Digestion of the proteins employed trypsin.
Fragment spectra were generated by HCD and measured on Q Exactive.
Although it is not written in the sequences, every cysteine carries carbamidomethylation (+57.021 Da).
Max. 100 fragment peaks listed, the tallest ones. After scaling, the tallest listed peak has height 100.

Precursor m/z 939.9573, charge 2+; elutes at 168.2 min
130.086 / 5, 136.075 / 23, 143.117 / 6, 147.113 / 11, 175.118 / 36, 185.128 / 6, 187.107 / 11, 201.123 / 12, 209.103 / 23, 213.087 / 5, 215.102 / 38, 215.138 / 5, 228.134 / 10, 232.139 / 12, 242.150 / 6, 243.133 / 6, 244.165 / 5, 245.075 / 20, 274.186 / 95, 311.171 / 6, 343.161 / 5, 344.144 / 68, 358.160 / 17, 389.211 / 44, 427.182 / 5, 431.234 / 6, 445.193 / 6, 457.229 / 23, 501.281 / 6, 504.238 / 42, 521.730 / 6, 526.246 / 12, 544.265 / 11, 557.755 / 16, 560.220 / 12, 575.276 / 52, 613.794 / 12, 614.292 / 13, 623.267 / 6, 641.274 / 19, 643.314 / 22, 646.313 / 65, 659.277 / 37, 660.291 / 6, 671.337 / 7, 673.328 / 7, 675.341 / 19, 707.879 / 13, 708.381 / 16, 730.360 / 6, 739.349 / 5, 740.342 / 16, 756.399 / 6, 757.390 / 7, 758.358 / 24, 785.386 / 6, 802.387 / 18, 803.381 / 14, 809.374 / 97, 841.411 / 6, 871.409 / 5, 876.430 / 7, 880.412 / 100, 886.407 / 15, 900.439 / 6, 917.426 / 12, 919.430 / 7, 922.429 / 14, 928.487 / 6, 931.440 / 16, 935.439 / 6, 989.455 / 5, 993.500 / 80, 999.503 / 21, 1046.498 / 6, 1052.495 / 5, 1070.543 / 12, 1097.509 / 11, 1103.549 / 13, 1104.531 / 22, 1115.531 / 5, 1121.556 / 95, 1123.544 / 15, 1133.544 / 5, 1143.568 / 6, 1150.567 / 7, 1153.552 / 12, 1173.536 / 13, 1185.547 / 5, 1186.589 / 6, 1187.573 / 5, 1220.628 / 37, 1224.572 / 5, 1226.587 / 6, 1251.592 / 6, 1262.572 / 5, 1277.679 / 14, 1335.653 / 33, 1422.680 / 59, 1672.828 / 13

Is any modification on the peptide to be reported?
Yes: deamidation on N14.

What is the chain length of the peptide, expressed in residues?
It has 17 residues.

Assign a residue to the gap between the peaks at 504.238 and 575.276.
The residue matching the gap of 71.038 is alanine (A), residue mass 71.037.

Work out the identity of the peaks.
y1 +R: 175.12
y2 +V: 274.19
y3 +D: 389.21
y4 +N(+0.98): 504.24
y5 +A: 575.28
y6 +A: 646.31
y7 +Y: 809.37
y8 +A: 880.41
y9 +L: 993.50
y10 +Q: 1121.56
y11 +V: 1220.63
y12 +D: 1335.65
y13 +S: 1422.68
b2 +VD: 215.10
b3 +E: 344.14
b4 +L: 457.23
b5 +S: 544.27
b6 +D: 659.28
b7 +V: 758.36
b8 +Q: 886.41
b9 +L: 999.50
b10 +A: 1070.54
y10-H2O: 1103.55
y10-NH3: 1104.53
b5-H2O: 526.25
b6-H2O: 641.27
b7-H2O: 740.34
a2: 187.11
a7: 730.36
p-NH3^2+: 931.44
internal-LA: 185.13
internal-LS: 201.12
internal-EL-CO: 215.14
internal-VQ: 228.13
internal-QL: 242.15
internal-EL: 243.13
internal-DE: 245.08
internal-DVQ: 343.16
internal-DEL: 358.16
internal-DELS: 445.19
immonium Y: 136.08

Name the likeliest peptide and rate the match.
VDELSDVQLAYAAN(+0.98)DVR
Probability correct: 99%

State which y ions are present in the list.
y1, y2, y3, y4, y5, y6, y7, y8, y9, y10, y11, y12 and y13.

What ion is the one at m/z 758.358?
The peak at m/z 758.358 is the ion b7, which here means the first 7 residues (VDELSDV), charge 1+.